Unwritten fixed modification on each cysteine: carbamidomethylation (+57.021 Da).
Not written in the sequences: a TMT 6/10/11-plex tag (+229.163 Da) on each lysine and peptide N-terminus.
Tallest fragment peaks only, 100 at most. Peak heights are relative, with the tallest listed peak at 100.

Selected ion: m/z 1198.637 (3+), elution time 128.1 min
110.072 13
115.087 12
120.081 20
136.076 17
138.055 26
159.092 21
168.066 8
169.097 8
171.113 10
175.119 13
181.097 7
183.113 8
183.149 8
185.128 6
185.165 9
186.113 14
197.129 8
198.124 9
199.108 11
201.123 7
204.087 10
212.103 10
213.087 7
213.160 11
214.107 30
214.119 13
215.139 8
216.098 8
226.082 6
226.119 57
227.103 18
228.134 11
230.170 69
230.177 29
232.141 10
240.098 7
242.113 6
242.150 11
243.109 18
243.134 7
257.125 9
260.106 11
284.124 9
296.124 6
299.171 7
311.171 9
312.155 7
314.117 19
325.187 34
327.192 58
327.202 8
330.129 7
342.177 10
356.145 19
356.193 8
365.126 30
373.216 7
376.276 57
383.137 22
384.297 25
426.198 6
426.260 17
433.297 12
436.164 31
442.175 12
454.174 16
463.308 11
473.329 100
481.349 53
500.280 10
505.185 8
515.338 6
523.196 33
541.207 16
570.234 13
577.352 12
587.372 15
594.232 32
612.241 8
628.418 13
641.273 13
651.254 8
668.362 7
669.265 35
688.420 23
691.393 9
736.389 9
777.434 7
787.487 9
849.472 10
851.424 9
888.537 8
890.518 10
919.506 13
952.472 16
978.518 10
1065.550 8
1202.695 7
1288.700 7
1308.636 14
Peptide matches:
- VFEMIESQDPTMIGVAVDTVGILGSNVEGK | strong
Calculated mass: 3592.8774 Da | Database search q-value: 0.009 | Organism: Homo sapiens | Measured neutral mass: 3592.889 Da | Residues whose order the peaks leave open: V1-M4, Q8-D9, P10-V20, G21-L23, G24-E28
Ions assigned:
120.081  imm(F)
230.170  intact tag
376.276  y1
433.297  y2
577.352  a3
736.389  b4
849.472  b5
919.506  y7
978.518  b6
1065.550  b7
1202.695  y10
1308.636  b9

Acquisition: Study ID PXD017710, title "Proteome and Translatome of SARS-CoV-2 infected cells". Sample: Homo sapiens. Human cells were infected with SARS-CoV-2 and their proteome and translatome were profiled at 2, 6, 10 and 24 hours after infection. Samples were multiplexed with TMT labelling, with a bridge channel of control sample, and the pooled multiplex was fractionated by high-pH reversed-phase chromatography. Sample conditions: run type: fraction series; material: cells; fraction: 5. Proteolytic enzyme: trypsin. Instrument used: Q Exactive HF. Fragmentation used: HCD.